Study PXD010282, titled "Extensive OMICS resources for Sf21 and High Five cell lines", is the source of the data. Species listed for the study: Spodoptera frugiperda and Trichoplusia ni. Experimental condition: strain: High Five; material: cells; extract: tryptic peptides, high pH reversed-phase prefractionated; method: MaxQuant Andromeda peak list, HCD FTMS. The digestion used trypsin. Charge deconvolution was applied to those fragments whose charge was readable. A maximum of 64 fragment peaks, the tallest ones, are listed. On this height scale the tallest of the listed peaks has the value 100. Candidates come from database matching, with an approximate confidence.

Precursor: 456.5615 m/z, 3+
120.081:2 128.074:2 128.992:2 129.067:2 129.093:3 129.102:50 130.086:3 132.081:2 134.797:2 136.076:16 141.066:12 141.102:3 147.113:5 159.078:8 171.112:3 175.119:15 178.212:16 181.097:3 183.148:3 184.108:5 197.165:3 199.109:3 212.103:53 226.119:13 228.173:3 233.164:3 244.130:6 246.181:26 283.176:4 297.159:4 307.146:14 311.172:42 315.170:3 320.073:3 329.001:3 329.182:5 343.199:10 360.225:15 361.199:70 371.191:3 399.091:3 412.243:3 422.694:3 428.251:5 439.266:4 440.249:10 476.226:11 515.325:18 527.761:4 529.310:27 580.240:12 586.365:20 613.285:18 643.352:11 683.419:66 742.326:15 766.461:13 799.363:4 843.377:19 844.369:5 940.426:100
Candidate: ADKLPTEHDWR
Est. probability: 99%
Other possibilities: nothing close
Chemical formula: C60H90N18O19
Error: -0.2 ppm
Share of listed intensity explained: 36%
Protein match: Digestive cysteine proteinase 2 (LOC113494464, A0A7E5VJZ2)
Protein positions: 332-342
Measured neutral mass: 1366.663 Da
Fragment ions: a2 at 159.078, y1 at 175.119, b3-H2O at 297.159, y4²⁺ at 307.146, b3 at 315.170, y2 at 361.199, b4 at 428.251, y3 at 476.226, internal-PTEHD at 580.240, y4 at 613.285, y5 at 742.326, y6 at 843.377, y7 at 940.426